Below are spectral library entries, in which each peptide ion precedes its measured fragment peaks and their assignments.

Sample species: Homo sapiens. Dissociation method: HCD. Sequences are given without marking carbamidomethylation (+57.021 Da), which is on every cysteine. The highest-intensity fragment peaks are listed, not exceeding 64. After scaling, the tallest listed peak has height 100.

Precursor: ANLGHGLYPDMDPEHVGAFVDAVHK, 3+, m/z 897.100
110.072 ... 30 imm(H)
115.087 ... 9
120.081 ... 8 imm(F)
129.103 ... 9 y1-H2O
136.076 ... 19 imm(Y)
143.082 ... 5
147.113 ... 10 y1
159.092 ... 26
175.119 ... 21
213.087 ... 8
223.108 ... 52
251.103 ... 57
266.161 ... 10 y2-H2O
284.171 ... 16 y2
304.162 ... 50
310.177 ... 8
314.136 ... 5
364.163 ... 8 internal PEH
380.146 ... 81
385.256 ... 14
398.167 ... 8
454.279 ... 10 y4
459.155 ... 4 internal PDMD
476.212 ... 25
493.240 ... 13
497.237 ... 8
550.274 ... 7 b6
589.296 ... 5
590.315 ... 11 y11^2
610.322 ... 9
626.396 ... 4
650.335 ... 29
663.359 ... 11 b7
690.343 ... 27
703.365 ... 17 y13^2
706.874 ... 10
727.447 ... 12
777.393 ... 4
797.401 ... 8
803.427 ... 21
824.371 ... 12 b15^2
826.422 ... 23 b8
827.414 ... 10
891.763 ... 9
902.492 ... 14
932.444 ... 8 y17^2
943.501 ... 27 y9
1038.497 ... 8 b10
1042.570 ... 9 y10
1053.488 ... 5
1087.594 ... 15
1088.580 ... 10
1099.525 ... 9
1119.525 ... 4
1154.530 ... 9
1167.554 ... 4 y21^2
1185.545 ... 4
1281.641 ... 8
1284.570 ... 15 b12
1299.656 ... 100
1302.647 ... 4
1412.720 ... 4
1510.685 ... 7
1511.660 ... 10
Estimated probability: 0.99

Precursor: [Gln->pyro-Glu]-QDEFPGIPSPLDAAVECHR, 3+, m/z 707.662
155.081 ... 71 internal PG
157.097 ... 17 internal PS-CO
159.092 ... 15
173.128 ... 27
175.119 ... 35 y1
183.149 ... 34 internal IP-CO
185.092 ... 20 internal PS
185.165 ... 7
197.129 ... 6
199.071 ... 12 a2
199.181 ... 6
201.124 ... 22
211.144 ... 22 internal IP
213.124 ... 21
215.139 ... 11
224.103 ... 7
227.066 ... 28 b2
229.100 ... 6
231.114 ... 7
240.171 ... 31
241.119 ... 16
268.166 ... 31 internal PGI
277.119 ... 8 internal EF
300.138 ... 7
312.179 ... 6 y2
326.170 ... 39 internal PLD
328.114 ... 13 a3
338.098 ... 8 b3-H2O
346.177 ... 6
356.110 ... 53 b3
405.175 ... 15
457.172 ... 6
468.240 ... 6
472.210 ... 28 y3
503.178 ... 19 b4
510.257 ... 7 internal PSPLD
518.261 ... 7
540.268 ... 7
548.313 ... 12
584.284 ... 100 y10^2
601.251 ... 48 y4
627.800 ... 24 y11^2
649.355 ... 13
667.317 ... 6 y12-H2O^2
670.368 ... 26
676.326 ... 98 y12^2
689.357 ... 6
700.319 ... 39 y5
747.359 ... 13
771.360 ... 46 y6
778.390 ... 13
801.408 ... 6
809.908 ... 18 y15^2
810.408 ... 26 y15^2 M+1
810.900 ... 7
817.434 ... 14
842.399 ... 49 y7
946.466 ... 7
957.421 ... 69 y8
1070.507 ... 14 y9
1071.527 ... 7
1167.553 ... 39 y10
1254.597 ... 15 y11
1351.653 ... 39 y12
Estimated probability: 0.99

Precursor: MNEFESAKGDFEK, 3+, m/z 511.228
101.071 ... 10
102.055 ... 20 imm(E)
104.053 ... 46 imm(M)
110.071 ... 21
118.086 ... 12
120.080 ... 52 imm(F)
129.065 ... 4
129.102 ... 100 y1-H2O
130.049 ... 8
130.086 ... 13 y1-NH3
136.075 ... 30
137.116 ... 59
141.102 ... 3
143.117 ... 6
147.075 ... 6
147.112 ... 15 y1
157.097 ... 3
159.112 ... 7
166.086 ... 12
169.096 ... 5
173.128 ... 9
175.118 ... 12
181.138 ... 8
183.148 ... 5
187.107 ... 3
189.122 ... 4
197.127 ... 5
199.070 ... 6
201.068 ... 6
201.122 ... 10
209.138 ... 5
213.086 ... 8
215.138 ... 5
216.097 ... 6
227.102 ... 5
229.063 ... 5 b2-NH3
231.094 ... 12
233.163 ... 7
234.168 ... 10
240.133 ... 5
244.091 ... 9
249.123 ... 11
249.159 ... 5
261.160 ... 5
262.161 ... 6
277.116 ... 11
317.180 ... 7
423.221 ... 5 y3
441.219 ... 3 y8^2
496.734 ... 7 y9-H2O^2
579.272 ... 7 y10^2
595.266 ... 12 y5
614.417 ... 5
634.795 ... 4 y11-H2O^2
700.814 ... 5 y12^2
710.397 ... 4
723.362 ... 8 y6
743.443 ... 13
744.441 ... 29
881.439 ... 10 y8
890.502 ... 4
891.508 ... 21
1010.468 ... 6 y9
1157.524 ... 4 y10
Estimated probability: 0.99

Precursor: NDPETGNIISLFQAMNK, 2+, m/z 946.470
136.076 ... 38
138.056 ... 21
147.113 ... 12 y1
155.082 ... 10
159.092 ... 12
173.129 ... 11 internal IS-CO
175.120 ... 24
183.150 ... 11
185.128 ... 10
199.108 ... 43 internal PE-CO
201.088 ... 10
201.124 ... 29 internal IS
202.083 ... 9 a2
211.145 ... 9
213.088 ... 9 internal DP
226.119 ... 26
227.102 ... 72 internal PE
229.119 ... 11
230.077 ... 12 b2
235.145 ... 11
242.150 ... 11
244.131 ... 12 y2-NH3
249.124 ... 9
261.156 ... 43 y2
276.136 ... 9 internal FQ
310.106 ... 9 b3-NH3
310.141 ... 24 internal PET-H2O
327.131 ... 13 b3
328.152 ... 34 internal PET
386.204 ... 10 internal TGNI
392.195 ... 13 y3
463.236 ... 49 y4
482.187 ... 22
499.213 ... 24 internal PETGN
557.225 ... 9 b5
559.255 ... 10
574.269 ... 12 y5-NH3
584.302 ... 11
591.296 ... 34 y5
594.295 ... 9
595.273 ... 10
612.299 ... 47 internal PETGNI
728.288 ... 11 b7
738.360 ... 32 y6
753.445 ... 10
841.371 ... 9 b8
851.452 ... 17 y7
903.467 ... 28
905.461 ... 9
910.440 ... 9
916.516 ... 12
938.481 ... 76 y8
1051.564 ... 100 y9
1057.571 ... 11
1122.551 ... 10
1130.589 ... 9
1157.607 ... 11
1164.640 ... 27 y10
1201.640 ... 13
1206.640 ... 11
1278.691 ... 11 y11
1319.681 ... 10
1335.710 ... 31 y12
1436.756 ... 27 y13
Estimated probability: 0.99

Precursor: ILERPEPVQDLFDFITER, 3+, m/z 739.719
120.081 ... 37 imm(F)
128.165 ... 4
136.075 ... 14
169.133 ... 6 internal PV-CO
175.119 ... 33 y1
197.127 ... 7 internal PV
199.180 ... 38 a2
201.123 ... 12
207.114 ... 6
226.082 ... 5
227.064 ... 7
227.102 ... 9 internal PE
227.174 ... 12 b2
231.098 ... 6 internal TE
235.108 ... 6 internal FD-CO
244.092 ... 11 internal QD
263.102 ... 8 internal FD
281.052 ... 6
285.005 ... 6
299.060 ... 26
304.160 ... 7 y2
325.184 ... 7 internal PVQ
359.027 ... 9
388.181 ... 10 y3-NH3
395.259 ... 6
405.209 ... 47 y3
405.254 ... 5
415.032 ... 6
418.235 ... 11 b7^2
426.326 ... 6
440.214 ... 22 internal PVQD
448.081 ... 7
453.769 ... 7
512.248 ... 8 internal ERPE
512.318 ... 31 b4
518.291 ... 40 y4
577.389 ... 7
589.313 ... 7 b10^2
589.811 ... 11
609.293 ... 10
628.337 ... 9
665.361 ... 95 y5
734.345 ... 7
780.385 ... 87 y6
781.400 ... 19
906.535 ... 31 a8
916.510 ... 8 b8-H2O
927.455 ... 100 y7
934.526 ... 65 b8
936.520 ... 8
951.452 ... 33
1040.536 ... 14 y8
1062.596 ... 10 b9
1064.510 ... 9
1065.134 ... 7
1155.571 ... 25 y9
1177.625 ... 57 b10
1266.613 ... 9 y10-NH3
1292.765 ... 9
1487.832 ... 7
Estimated probability: 0.99

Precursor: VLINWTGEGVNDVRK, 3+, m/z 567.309
120.081 ... 20
129.102 ... 30 y1-H2O
130.065 ... 17
130.086 ... 13 y1-NH3
143.118 ... 23
147.113 ... 31 y1
159.091 ... 26 imm(W)
171.076 ... 99
171.113 ... 17
175.119 ... 7
183.113 ... 14
185.150 ... 6
185.165 ... 100 a2
199.180 ... 16 internal LI-CO
200.139 ... 8 internal IN-CO
213.160 ... 54 b2
218.151 ... 6
227.175 ... 6 internal LI
228.134 ... 42 internal IN
246.127 ... 21
273.134 ... 22 internal NW-CO
299.172 ... 16
301.129 ... 19 internal NW
331.232 ... 13
357.177 ... 16
402.281 ... 27 y3
425.241 ... 17
466.764 ... 7
474.286 ... 13
474.783 ... 20
487.256 ... 16 y9^2
517.306 ... 19 y4
531.350 ... 7
533.308 ... 7
537.781 ... 27 y10^2
558.305 ... 7
561.276 ... 6
563.820 ... 13
611.348 ... 14
622.310 ... 15 y11-NH3^2
630.818 ... 35 y11^2
631.344 ... 35 y5
645.392 ... 17
646.389 ... 30
687.843 ... 41 y12^2
693.321 ... 7
724.435 ... 32
744.381 ... 23 y13^2
744.885 ... 27 y13^2 M+1
758.481 ... 7
759.474 ... 17
760.489 ... 11
787.444 ... 30 y7
803.386 ... 7
837.514 ... 28
860.491 ... 12
887.514 ... 14
888.527 ... 23
916.485 ... 7 y8
963.547 ... 33
965.592 ... 11
973.505 ... 56 y9
1002.562 ... 20
1074.556 ... 54 y10
Estimated probability: 0.99